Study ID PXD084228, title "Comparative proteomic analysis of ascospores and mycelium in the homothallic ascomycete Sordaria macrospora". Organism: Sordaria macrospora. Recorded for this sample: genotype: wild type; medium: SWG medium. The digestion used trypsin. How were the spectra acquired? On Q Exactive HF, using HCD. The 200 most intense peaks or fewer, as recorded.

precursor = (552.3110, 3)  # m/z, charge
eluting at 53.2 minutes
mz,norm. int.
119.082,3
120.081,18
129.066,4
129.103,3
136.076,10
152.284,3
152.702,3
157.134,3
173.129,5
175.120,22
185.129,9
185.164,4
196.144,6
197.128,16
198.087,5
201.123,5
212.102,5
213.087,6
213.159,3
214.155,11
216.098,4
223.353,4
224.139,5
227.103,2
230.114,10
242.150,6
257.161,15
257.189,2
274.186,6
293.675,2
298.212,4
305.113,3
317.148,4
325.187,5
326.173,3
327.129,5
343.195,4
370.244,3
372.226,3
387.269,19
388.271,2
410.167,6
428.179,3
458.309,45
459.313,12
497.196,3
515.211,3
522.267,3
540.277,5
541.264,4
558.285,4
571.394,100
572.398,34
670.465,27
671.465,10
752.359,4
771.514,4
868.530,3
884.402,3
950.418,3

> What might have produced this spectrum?
QLTQSPDNTVLALVR
Assignment confidence: confident, 99%
Alternatives: none close

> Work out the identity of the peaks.
157.13 (internal-LA-CO); 173.13 (internal-TV-CO); 175.12 (y1); 185.13 (internal-LA); 185.16 (internal-VL-CO); 198.09 (internal-QS-H2O); 201.12 (internal-TV); 212.10 (internal-TQ-H2O); 213.09 (internal-PD); 213.16 (internal-VL); 214.16 (a2); 216.10 (internal-QS); 224.14 (b2-H2O); 230.11 (internal-TQ); 242.15 (b2); 257.16 (y2-NH3); 274.19 (y2); 298.21 (internal-LAL); 317.15 (internal-TQS); 325.19 (b3-H2O); 326.17 (b3-NH3); 327.13 (internal-PDN); 343.20 (b3); 370.24 (y3-NH3); 387.27 (y3); 388.27 (y3 13C); 428.18 (internal-QSPD); 458.31 (y4); 459.31 (y4 13C); 540.28 (b5-H2O); 541.26 (b5-NH3); 558.29 (b5); 571.39 (y5); 572.40 (y5 13C); 670.47 (y6); 671.47 (y6 13C); 752.36 (b7-H2O); 771.51 (y7); 868.53 (y8-NH3); 884.40 (b8)

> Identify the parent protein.
NAD(P)-binding protein (SMACR_07893, A0A8S8ZHY4), residues 20 to 34.

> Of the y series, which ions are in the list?
y1, y2, y3, y4, y5, y6 and y7.

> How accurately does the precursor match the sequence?
Since the calculated m/z is 552.3089, the error works out to +3.7 ppm.

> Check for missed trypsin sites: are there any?
None were missed.